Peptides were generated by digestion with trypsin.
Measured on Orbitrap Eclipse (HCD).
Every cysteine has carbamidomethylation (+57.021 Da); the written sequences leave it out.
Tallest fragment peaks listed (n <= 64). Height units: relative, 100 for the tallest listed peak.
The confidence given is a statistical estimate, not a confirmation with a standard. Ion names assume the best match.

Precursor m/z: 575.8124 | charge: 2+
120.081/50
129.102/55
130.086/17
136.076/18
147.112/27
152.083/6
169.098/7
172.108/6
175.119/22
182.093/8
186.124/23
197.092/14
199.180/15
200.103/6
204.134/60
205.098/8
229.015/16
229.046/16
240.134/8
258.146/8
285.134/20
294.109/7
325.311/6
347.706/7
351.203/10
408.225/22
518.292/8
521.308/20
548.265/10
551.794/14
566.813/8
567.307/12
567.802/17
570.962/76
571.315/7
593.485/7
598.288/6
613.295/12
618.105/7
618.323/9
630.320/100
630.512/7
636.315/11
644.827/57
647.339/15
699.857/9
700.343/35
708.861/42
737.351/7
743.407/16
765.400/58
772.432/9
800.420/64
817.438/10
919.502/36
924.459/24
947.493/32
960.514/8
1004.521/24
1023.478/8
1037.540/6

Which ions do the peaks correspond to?
120.08 [imm F] | 129.10 [y1-18] | 130.09 [y1-17] | 147.11 [y1] | 186.12 [y2-18] | 204.13 [y2] | 258.15 [b5^2+] | 351.20 [y3] | 408.23 [y4] | 521.31 [y5] | 566.81 [precursor-18^2+] | 567.31 [precursor-17^2+] | 613.30 [b6-17] | 618.32 [y6-18] | 630.32 [b6] | 743.41 [b7] | 772.43 [a8] | 800.42 [b8] | 919.50 [a9] | 947.49 [b9] | 1004.52 [b10]

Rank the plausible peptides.
1. RASLSDIGFGK (confident)

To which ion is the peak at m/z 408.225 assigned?
The ion y4 gives the peak at m/z 408.225; it corresponds to the last 4 residues (GFGK), charge 1+.

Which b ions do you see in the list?
b5, b6, b7, b8, b9 and b10.